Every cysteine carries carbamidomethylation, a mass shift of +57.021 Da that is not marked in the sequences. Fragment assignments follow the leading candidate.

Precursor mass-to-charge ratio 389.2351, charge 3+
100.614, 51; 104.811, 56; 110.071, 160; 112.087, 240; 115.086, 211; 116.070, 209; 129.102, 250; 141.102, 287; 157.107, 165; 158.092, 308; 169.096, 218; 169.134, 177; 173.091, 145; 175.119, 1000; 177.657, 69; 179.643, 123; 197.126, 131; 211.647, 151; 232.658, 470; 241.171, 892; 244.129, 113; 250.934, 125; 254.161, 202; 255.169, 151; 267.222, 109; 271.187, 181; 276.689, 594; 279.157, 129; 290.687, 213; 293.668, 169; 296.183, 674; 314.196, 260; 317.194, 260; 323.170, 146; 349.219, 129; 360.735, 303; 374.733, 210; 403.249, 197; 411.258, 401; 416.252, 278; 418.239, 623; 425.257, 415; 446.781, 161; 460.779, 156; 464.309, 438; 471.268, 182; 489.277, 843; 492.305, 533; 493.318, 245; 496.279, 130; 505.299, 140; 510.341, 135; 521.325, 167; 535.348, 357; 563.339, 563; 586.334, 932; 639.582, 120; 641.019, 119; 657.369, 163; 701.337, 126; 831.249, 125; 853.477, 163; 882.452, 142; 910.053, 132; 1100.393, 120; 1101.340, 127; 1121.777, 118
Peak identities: 112.087 = imm. R-NH3 | 141.102 = int(AP-CO) | 157.107 = b2++ | 158.092 = y1-NH3 | 169.096 = int(AP) | 173.091 = int(AT) | 175.119 = y1 | 244.129 = int(ATA) | 254.161 = int(RP) | 255.169 = b4++ | 290.687 = b5++ | 293.668 = y6++ | 296.183 = b2-NH3 | 317.194 = y3 | 374.733 = b7++ | 416.252 = b8-H2O++ | 418.239 = y4 | 425.257 = b8++ | 460.779 = b9++ | 471.268 = y5-H2O | 489.277 = y5 | 492.305 = b4-NH3 | 505.299 = y10++ | 563.339 = b5-NH3 | 586.334 = y6 | 657.369 = y7 | 853.477 = y9
Assignment: RRPVAPATAAR
Confidence in the match: firm
Mods: none; Molecular formula: C49H88N20O13; Calculated mass: 1164.6840 Da; Precursor error: -0.4 ppm; Observed mass: 1164.683 Da; Order taken from the database: P3-V4

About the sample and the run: Sample conditions: run type: standard. Fragmentation method: HCD. Material: synthetic peptides.